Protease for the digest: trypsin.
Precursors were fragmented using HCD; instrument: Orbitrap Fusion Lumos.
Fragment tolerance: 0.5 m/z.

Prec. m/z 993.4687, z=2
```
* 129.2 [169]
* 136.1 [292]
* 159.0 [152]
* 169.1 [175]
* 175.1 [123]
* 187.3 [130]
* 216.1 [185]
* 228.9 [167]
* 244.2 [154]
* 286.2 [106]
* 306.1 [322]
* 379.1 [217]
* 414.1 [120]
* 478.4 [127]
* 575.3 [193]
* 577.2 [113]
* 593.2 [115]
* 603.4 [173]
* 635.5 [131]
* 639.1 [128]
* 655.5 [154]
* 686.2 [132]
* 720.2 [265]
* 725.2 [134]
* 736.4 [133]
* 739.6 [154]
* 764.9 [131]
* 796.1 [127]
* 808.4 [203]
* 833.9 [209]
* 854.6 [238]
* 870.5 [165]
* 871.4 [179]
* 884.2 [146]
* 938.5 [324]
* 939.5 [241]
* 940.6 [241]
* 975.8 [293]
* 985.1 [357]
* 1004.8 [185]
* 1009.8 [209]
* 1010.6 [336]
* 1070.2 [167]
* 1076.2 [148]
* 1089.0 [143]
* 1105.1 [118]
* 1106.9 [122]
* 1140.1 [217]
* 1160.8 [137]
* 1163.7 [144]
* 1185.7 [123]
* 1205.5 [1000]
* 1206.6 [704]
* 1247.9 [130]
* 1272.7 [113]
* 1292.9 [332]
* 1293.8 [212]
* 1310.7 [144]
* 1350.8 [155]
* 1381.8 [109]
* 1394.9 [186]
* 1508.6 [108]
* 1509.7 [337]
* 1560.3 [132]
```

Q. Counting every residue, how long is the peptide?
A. It contains 18 residues.

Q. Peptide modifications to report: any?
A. No, none to report.

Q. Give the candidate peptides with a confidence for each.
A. QSYVDTSPVAPVSYADMR [95%]

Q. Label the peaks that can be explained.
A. 1205.5 (y11) | 1206.6 (y11 iso1) | 1292.9 (y12) | 938.5 (y8) | 306.1 (y2) | 136.1 (imm Y) | 939.5 (y8 iso1) | 379.1 (b3) | 1293.8 (y12 iso1) | 1009.8 (y9) | 575.3 (b5-H2O) | 216.1 (b2) | 603.4 (y11^2) | 655.5 (y5) | 725.2 (y6-NH3) | 478.4 (b4) | 175.1 (y1) | 593.2 (b5) | 1508.6 (y14)

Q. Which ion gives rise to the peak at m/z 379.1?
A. Ion b3 is the peak at m/z 379.1: the first 3 residues (QSY), charge 1+.